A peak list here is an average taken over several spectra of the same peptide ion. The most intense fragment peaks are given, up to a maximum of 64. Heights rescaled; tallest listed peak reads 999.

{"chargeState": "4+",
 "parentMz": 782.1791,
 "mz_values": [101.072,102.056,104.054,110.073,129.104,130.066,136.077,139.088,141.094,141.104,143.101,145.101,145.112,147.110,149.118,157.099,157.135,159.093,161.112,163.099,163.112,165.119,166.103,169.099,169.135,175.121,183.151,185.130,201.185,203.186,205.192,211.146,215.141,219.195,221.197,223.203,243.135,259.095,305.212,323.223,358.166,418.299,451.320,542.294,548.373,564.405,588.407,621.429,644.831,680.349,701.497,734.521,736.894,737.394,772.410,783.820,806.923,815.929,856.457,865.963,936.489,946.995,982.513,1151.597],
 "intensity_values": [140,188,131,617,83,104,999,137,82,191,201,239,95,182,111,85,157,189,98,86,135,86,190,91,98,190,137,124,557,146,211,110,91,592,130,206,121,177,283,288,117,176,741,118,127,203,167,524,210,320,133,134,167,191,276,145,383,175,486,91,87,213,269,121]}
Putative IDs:
1) [iTRAQ8plex]-IC[Carbamidomethyl]GVC[Carbamidomethyl]TGVHALASVYAIEDAIGIK[iTRAQ8plex] 99%
Molecular formula: C124[13C]14H229N35[15N]2O40S2; Calculated mass: 3124.6874 Da; Cleavages seen: 13 of 23; Protein match: Hydrogenase-1 large chain (hyaB, P0ACD8); Residues: 75-98; Protein's organism: Escherichia coli; Residues whose order the peaks leave open: C2-V8, V14-Y15, I17-A20
Peaks accounted for:
451.320	y1
564.405	y2
621.429	y3
734.521	y4
418.299	b1
1151.597	b8
644.831	b9^2
680.349	b10^2
736.894	b11^2
772.410	b12^2
815.929	b13^2
946.995	b15^2
982.513	b16^2
806.923	b13-H2O^2
856.457	b14-H2O^2
129.104	int GV-CO
157.099	int GV
157.135	int AL-CO
185.130	int AL
215.141	int IE-CO
243.135	int IE
358.166	int IED
102.056	immonium E
110.073	immonium H
136.077	immonium Y
305.212	whole tag
737.394	b11^2 isotope

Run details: This one is from Escherichia coli. Fragmentation by HCD.